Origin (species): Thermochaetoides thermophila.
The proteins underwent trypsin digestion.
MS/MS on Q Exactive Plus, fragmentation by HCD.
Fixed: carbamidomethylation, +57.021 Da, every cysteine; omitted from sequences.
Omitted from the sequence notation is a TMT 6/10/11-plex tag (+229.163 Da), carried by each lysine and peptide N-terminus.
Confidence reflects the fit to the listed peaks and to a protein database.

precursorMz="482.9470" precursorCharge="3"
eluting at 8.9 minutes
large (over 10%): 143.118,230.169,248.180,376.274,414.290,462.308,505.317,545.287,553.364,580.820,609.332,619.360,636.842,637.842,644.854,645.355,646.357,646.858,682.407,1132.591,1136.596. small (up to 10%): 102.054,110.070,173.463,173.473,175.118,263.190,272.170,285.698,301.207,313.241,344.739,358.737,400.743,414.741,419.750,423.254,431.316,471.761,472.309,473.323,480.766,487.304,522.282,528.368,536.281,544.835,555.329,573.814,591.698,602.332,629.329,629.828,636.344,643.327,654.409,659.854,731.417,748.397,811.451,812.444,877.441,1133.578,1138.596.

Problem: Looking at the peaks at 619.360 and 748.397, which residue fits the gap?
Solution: A residue mass of 129.043, that of glutamate (E), matches the observed gap of 129.037.

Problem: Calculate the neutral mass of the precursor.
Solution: 1445.819 Da, i.e. (m/z − 1.00728) × 3.

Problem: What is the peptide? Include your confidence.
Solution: ALREENEK
Estimated confidence: 0.99

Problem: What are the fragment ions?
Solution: y1 376.274, y2 505.317, y3 619.360, y4 748.397, y5 877.441, y7 2+ 573.814, b1 301.207, b2 414.290, b3 2+ 285.698, b5 2+ 414.741, b6 2+ 471.761, b7 2+ 536.281, y2-H2O 487.304, y3-NH3 602.332, b3-NH3 553.364, b4-NH3 682.407, b5-NH3 811.451, Imm-E 102.054, cleaved tag 230.169

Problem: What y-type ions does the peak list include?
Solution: y1, y2, y3, y4, y5 and y7.

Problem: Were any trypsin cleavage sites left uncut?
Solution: 1 missed: after R3.